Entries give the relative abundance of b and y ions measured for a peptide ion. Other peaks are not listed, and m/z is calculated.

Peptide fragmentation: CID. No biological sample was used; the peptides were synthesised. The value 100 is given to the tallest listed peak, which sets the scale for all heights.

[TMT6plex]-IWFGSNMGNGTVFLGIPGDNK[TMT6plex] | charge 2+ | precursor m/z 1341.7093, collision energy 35
x=376.276 y=2 (y1)
x=490.319 y=22 (y2)
x=529.334 y=5 (b2)
x=605.346 y=7 (y3)
x=644.877 y=2 (y10 2+)
x=662.367 y=2 (y4)
x=676.402 y=8 (b3)
x=695.401 y=1 (y11 2+)
x=723.911 y=3 (y12 2+)
x=733.423 y=8 (b4)
x=759.420 y=100 (y5)
x=809.444 y=2 (y14 2+)
x=820.456 y=6 (b5)
x=872.504 y=8 (y6)
x=874.964 y=2 (y15 2+)
x=929.525 y=21 (y7)
x=931.985 y=5 (y16 2+)
x=934.498 y=14 (b6)
x=975.501 y=6 (y17 2+)
x=1004.012 y=6 (y18 2+)
x=1042.609 y=15 (y8)
x=1065.539 y=10 (b7)
x=1077.546 y=5 (y19 2+)
x=1122.560 y=10 (b8)
x=1170.586 y=7 (y20 2+)
x=1189.678 y=30 (y9)
x=1236.603 y=21 (b9)
x=1288.746 y=19 (y10)
x=1293.625 y=29 (b10)
x=1389.794 y=3 (y11)
x=1394.672 y=8 (b11)
x=1446.815 y=8 (y12)
x=1493.741 y=20 (b12)
x=1560.858 y=4 (y13)
x=1617.880 y=7 (y14)
x=1640.809 y=15 (b13)
x=1748.920 y=4 (y15)
x=1753.893 y=17 (b14)
x=1810.915 y=10 (b15)
x=1862.963 y=3 (y16)
x=1923.999 y=36 (b16)
x=1949.995 y=3 (y17)

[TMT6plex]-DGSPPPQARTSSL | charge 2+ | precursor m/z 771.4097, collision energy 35
x=345.197 y=47 (b1)
x=402.219 y=15 (b2)
x=430.235 y=2 (y8 2+)
x=478.762 y=6 (y9 2+)
x=489.251 y=74 (b3)
x=527.288 y=6 (y10 2+)
x=563.315 y=4 (y5)
x=568.307 y=23 (b9 2+)
x=586.303 y=8 (b4)
x=618.830 y=4 (b10 2+)
x=634.352 y=6 (y6)
x=662.346 y=11 (b11 2+)
x=683.356 y=4 (b5)
x=705.862 y=23 (b12 2+)
x=859.463 y=11 (y8)
x=908.468 y=9 (b7)
x=956.516 y=19 (y9)
x=979.505 y=8 (b8)
x=1053.569 y=100 (y10)
x=1140.601 y=8 (y11)
x=1197.622 y=42 (y12)

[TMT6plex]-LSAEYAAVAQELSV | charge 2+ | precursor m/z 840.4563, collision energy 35
x=343.254 y=3 (b1)
x=430.286 y=2 (b2)
x=447.245 y=3 (y4)
x=501.323 y=5 (b3)
x=575.304 y=9 (y5)
x=630.366 y=7 (b4)
x=646.341 y=38 (y6)
x=745.409 y=17 (y7)
x=793.429 y=10 (b5)
x=816.446 y=12 (y8)
x=864.466 y=14 (b6)
x=887.483 y=5 (y9)
x=935.504 y=33 (b7)
x=1034.572 y=100 (b8)
x=1050.547 y=3 (y10)
x=1105.609 y=31 (b9)
x=1179.589 y=3 (y11)
x=1233.668 y=14 (b10)
x=1337.658 y=3 (y13)
x=1362.710 y=7 (b11)

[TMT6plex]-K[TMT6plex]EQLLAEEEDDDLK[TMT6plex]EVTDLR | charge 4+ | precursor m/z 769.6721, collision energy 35
x=288.203 y=14 (y2)
x=358.739 y=2 (b2 2+)
x=422.768 y=3 (b3 2+)
x=479.310 y=6 (b4 2+)
x=535.852 y=8 (b5 2+)
x=571.371 y=7 (b6 2+)
x=587.428 y=1 (b1)
x=601.869 y=9 (y8 2+)
x=603.346 y=2 (y5)
x=635.892 y=8 (b7 2+)
x=659.382 y=6 (y9 2+)
x=700.414 y=8 (b8 2+)
x=716.896 y=7 (y10 2+)
x=782.100 y=6 (b14 3+)
x=822.448 y=7 (b10 2+)
x=825.114 y=11 (b15 3+)
x=838.931 y=1 (y12 2+)
x=858.137 y=9 (b16 3+)
x=879.962 y=5 (b11 2+)
x=903.452 y=2 (y13 2+)
x=930.162 y=100 (b18 3+)
x=937.475 y=14 (b12 2+)
x=957.613 y=1 (b4)
x=967.973 y=4 (y14 2+)
x=994.017 y=3 (b13 2+)
x=1003.492 y=3 (y15 2+)
x=1060.034 y=3 (y16 2+)
x=1070.697 y=1 (b5)
x=1116.576 y=1 (y17 2+)
x=1172.646 y=1 (b14 2+)
x=1317.758 y=2 (y9)

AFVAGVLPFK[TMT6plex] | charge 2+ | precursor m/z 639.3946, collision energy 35
x=219.113 y=1 (b2)
x=318.181 y=3 (b3)
x=376.276 y=27 (y1)
x=389.218 y=2 (b4)
x=445.289 y=3 (y6 2+)
x=446.240 y=4 (b5)
x=480.808 y=2 (y7 2+)
x=523.344 y=7 (y2)
x=530.342 y=7 (y8 2+)
x=545.308 y=29 (b6)
x=603.876 y=2 (y9 2+)
x=620.397 y=100 (y3)
x=658.392 y=58 (b7)
x=733.481 y=32 (y4)
x=755.445 y=6 (b8)
x=832.549 y=5 (y5)
x=889.571 y=9 (y6)
x=902.513 y=12 (b9)
x=960.608 y=3 (y7)

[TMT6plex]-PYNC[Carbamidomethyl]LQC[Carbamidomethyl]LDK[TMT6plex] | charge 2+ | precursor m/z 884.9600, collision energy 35
x=376.276 y=77 (y1)
x=490.286 y=11 (b2)
x=491.303 y=14 (y2)
x=604.387 y=23 (y3)
x=721.852 y=3 (y9 2+)
x=764.417 y=40 (y4)
x=877.444 y=5 (b5)
x=892.476 y=5 (y5)
x=1005.560 y=44 (y6)
x=1165.591 y=31 (y7)
x=1278.617 y=10 (b8)
x=1279.634 y=25 (y8)
x=1393.644 y=100 (b9)
x=1442.697 y=4 (y9)

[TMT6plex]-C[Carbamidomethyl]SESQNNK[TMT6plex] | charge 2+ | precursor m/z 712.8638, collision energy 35
x=366.714 y=2 (y4 2+)
x=376.276 y=41 (y1)
x=390.201 y=54 (b1)
x=410.230 y=2 (y5 2+)
x=474.751 y=3 (y6 2+)
x=477.233 y=30 (b2)
x=490.319 y=31 (y2)
x=518.267 y=7 (y7 2+)
x=604.362 y=51 (y3)
x=606.275 y=93 (b3)
x=693.307 y=50 (b4)
x=732.420 y=13 (y4)
x=819.452 y=100 (y5)
x=821.366 y=36 (b5)
x=935.409 y=29 (b6)
x=948.495 y=38 (y6)
x=1035.527 y=55 (y7)
x=1049.452 y=48 (b7)

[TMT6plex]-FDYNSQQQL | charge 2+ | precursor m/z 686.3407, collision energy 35
x=260.160 y=19 (y2)
x=377.239 y=5 (b1)
x=388.219 y=17 (y3)
x=492.266 y=26 (b2)
x=516.278 y=7 (y4)
x=603.310 y=33 (y5)
x=655.329 y=26 (b3)
x=717.353 y=7 (y6)
x=769.372 y=38 (b4)
x=856.404 y=26 (b5)
x=880.416 y=5 (y7)
x=984.462 y=100 (b6)
x=995.443 y=5 (y8)
x=1112.521 y=79 (b7)